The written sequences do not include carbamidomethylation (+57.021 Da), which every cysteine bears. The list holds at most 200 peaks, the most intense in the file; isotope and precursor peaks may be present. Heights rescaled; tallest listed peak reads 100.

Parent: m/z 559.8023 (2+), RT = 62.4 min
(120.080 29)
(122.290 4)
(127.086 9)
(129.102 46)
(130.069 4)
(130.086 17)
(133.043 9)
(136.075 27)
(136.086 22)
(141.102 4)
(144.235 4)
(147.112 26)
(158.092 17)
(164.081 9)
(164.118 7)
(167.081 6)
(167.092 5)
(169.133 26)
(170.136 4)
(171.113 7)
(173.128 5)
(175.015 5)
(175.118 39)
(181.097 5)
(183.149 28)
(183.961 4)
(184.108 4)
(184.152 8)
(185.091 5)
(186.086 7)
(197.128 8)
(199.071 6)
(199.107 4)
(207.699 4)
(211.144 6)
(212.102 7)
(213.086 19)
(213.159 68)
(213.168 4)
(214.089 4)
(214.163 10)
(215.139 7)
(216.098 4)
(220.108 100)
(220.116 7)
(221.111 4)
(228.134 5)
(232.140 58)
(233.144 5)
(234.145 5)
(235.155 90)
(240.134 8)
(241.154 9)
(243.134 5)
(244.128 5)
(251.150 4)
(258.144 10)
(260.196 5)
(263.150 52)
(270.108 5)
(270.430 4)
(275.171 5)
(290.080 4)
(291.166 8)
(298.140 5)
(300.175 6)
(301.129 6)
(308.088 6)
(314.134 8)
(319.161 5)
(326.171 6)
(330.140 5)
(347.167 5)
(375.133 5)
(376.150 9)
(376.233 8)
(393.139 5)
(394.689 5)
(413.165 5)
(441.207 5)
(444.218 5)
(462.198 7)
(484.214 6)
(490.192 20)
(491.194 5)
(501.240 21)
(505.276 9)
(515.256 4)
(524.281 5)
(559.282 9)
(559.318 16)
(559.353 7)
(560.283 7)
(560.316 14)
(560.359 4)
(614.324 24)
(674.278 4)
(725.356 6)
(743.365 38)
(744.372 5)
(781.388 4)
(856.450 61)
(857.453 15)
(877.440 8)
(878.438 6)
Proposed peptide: [+26.0157]-VHIEIGPDGR, 0.90
Modified residues: an acetaldehyde adduct on the N-terminus
Error: +1.8 ppm
Bonds covered: 8 of 9
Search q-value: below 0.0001
Measured neutral mass: 1117.590 Da
Identified fragments:
175.118	y1+
232.140	y2+
347.167	y3+
444.218	y4+
501.240	y5+
614.324	y6+
743.365	y7+
856.450	y8+
263.150	b2+
376.233	b3+
505.276	b4+
158.092	y1-NH3+
330.140	y3-NH3+
484.214	y5-NH3+
725.356	y7-H2O+
235.155	a2+
270.108	internal-GPD
233.144	y2+ isotope
744.372	y7+ isotope
857.453	y8+ isotope

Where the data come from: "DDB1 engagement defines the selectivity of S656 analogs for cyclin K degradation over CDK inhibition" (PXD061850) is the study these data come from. Taxonomy: Homo sapiens. Recorded for this sample: strain: OCI-AML5; material: cells. Proteins were proteolysed with trypsin. Note that the data were acquired on Q Exactive HF with HCD fragmentation.